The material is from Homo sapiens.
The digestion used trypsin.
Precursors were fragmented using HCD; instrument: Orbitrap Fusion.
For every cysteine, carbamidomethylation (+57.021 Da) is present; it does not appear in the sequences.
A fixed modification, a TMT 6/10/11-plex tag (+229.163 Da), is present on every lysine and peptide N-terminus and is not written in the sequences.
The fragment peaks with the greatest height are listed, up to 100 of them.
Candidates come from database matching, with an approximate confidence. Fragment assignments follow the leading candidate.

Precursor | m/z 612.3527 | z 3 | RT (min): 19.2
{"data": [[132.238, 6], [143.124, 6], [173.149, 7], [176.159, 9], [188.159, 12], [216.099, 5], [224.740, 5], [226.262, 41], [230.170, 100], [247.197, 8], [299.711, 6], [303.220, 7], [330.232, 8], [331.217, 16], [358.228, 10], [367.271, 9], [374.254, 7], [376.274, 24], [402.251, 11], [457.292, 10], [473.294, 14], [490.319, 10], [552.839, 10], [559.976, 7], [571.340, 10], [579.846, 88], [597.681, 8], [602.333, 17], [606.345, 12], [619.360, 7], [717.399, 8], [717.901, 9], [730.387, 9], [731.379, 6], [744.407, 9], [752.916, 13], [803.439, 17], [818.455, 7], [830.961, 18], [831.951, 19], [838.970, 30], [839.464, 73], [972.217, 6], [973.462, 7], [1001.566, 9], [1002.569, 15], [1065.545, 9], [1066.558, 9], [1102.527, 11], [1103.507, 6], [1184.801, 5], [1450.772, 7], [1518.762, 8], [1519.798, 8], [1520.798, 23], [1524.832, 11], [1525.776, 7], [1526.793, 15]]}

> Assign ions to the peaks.
376.274 [y1 +K] | 367.271 [y2++ +K] | 552.839 [y5++ +NQE] | 717.399 [y8++ +AEE] | 752.916 [y9++ +A] | 331.217 [b1 +T] | 402.251 [b2 +A] | 473.294 [b3 +A] | 602.333 [b4 +E] | 731.379 [b5 +E] | 973.462 [b7 +NQ] | 1102.527 [b8 +E] | 730.387 [b9++ +K] | 744.407 [y9-NH3++] | 303.220 [a1] | 374.254 [a2] | 606.345 [precursor-H2O+++] | 230.170 [whole tag] | 717.901 [y8++ isotope]

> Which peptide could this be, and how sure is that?
TAAEENQEKK
Estimated probability: 0.99

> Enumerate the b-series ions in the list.
b1, b2, b3, b4, b5, b7, b8 and b9.

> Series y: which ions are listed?
y1, y2, y5, y8 and y9.

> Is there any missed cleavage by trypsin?
Number missed: 1, directly after K9.